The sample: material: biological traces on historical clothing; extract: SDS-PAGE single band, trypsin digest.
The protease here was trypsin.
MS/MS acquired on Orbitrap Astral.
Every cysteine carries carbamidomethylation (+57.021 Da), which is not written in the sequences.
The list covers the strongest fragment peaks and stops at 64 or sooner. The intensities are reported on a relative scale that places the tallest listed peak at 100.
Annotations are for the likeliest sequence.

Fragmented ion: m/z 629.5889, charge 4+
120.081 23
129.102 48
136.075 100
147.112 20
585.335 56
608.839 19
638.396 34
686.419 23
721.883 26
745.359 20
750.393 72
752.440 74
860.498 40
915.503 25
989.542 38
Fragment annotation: 136.075 imm. Y, 752.440 b7, 750.393 y13^2, 585.335 y5, 860.498 y7, 989.542 y8, 638.396 b6, 721.883 y12^2, 915.503 b8, 120.081 imm. F, 608.839 y10^2
Call: IIRPSANYTGPENLEFKPLAER, probability 90%
Modifications: none; Monoisotopic mass: 2514.3231 Da; Matched intensity: 82%; Cleavages seen: 9 of 21; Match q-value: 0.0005; Precursor neutral mass: 2514.326 Da